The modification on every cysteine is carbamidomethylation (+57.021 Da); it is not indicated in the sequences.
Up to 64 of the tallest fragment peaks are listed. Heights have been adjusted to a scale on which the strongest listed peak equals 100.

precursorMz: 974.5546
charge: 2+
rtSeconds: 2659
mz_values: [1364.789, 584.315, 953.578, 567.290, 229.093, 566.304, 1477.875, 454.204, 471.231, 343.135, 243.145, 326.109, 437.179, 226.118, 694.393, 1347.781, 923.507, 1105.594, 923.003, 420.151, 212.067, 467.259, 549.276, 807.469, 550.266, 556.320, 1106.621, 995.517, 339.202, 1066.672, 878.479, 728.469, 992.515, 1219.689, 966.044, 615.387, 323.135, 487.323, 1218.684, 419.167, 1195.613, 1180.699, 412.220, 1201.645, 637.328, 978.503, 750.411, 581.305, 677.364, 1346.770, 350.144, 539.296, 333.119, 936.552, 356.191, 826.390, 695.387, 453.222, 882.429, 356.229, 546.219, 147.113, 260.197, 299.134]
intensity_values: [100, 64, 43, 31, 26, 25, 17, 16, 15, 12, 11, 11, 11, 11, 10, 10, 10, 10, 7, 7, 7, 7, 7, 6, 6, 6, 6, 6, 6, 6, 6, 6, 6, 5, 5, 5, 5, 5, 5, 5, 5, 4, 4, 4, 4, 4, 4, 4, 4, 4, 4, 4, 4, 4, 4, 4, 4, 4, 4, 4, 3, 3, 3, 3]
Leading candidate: NNNKLPSNLPQLQNLIK
Estimated confidence: 0.99
Formula: C85H146N26O26 | Monoisotopic mass: 1947.0902 Da | Precursor error: +2.3 ppm | Explained intensity: 75% | Cleavages seen: 12 of 16 | Species: Homo sapiens | Residues whose order the peaks leave open: P6-S7, P10-Q11, N14-L15
Peak identities: y1+ (147.113); b2-NH3+ (212.067); internal-PQ (226.118); b2+ (229.093); internal-NK (243.145); y2+ (260.197); internal-PSN (299.134); b3-NH3+ (326.109); internal-LPQ (339.202); b3+ (343.135); internal-LQN (356.191); internal-NKL (356.229); internal-LPSN (412.220); b4-H2O+ (453.222); b4-NH3+ (454.204); internal-PQLQ (467.259); b4+ (471.231); y4+ (487.323); a5+ (556.320); b5-H2O+ (566.304); b5-NH3+ (567.290); internal-PQLQN (581.305); b5+ (584.315); y5+ (615.387); internal-PSNLPQ (637.328); internal-PQLQNL (694.393); y6+ (728.469); y8-NH3+ (936.552); y8+ (953.578); precursor-NH3++ (966.044); b9-NH3+ (978.503); y9+ (1066.672); y10+ (1180.699); y12-H2O+ (1346.770); y12+ (1364.789); y13+ (1477.875)

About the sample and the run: Origin (species): Homo sapiens. Sample conditions: strain: HEK293T; material: cells; treatment: paclitaxel (mitotic arrest); time: mitosis; medium: DMEM with 10% fetal bovine serum; extract: anti-FLAG immunoprecipitation, in-gel digest. Proteolysis was carried out with trypsin. These are HCD spectra acquired on Q Exactive HF.